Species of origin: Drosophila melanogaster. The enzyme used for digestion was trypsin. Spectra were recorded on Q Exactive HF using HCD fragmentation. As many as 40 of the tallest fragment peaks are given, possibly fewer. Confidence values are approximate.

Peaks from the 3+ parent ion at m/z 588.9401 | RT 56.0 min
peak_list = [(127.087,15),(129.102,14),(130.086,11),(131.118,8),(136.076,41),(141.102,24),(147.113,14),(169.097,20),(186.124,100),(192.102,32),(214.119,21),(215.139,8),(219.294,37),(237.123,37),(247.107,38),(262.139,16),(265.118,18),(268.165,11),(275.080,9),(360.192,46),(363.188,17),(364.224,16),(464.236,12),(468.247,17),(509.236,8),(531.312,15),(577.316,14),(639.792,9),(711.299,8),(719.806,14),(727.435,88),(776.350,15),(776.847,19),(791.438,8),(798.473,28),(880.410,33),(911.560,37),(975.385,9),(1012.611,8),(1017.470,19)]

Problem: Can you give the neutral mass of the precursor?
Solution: 1763.798 Da, obtained as 3 × (m/z − 1.00728).

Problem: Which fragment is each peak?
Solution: 129.10 y1-H2O, 130.09 y1-NH3, 147.11 y1, 186.12 a2, 214.12 b2, 262.14 y2, 363.19 y3, 464.24 y4, 509.24 y9++, 577.32 y5, 639.79 y11++, 711.30 y12-NH3++, 719.81 y12++, 776.35 y13++, 776.85 y13++ 13C, 880.41 y8, 1017.47 y9

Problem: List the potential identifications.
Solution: NVLC[Carbamidomethyl]NFHGMDLTTDK [99%]
Another precursor seems to contribute: YTLAPVAAELK (2+, m/z 588.34): 265.12 b2, 531.31 y5, 727.44 y7, 798.47 y8, 911.56 y9, 1012.61 y10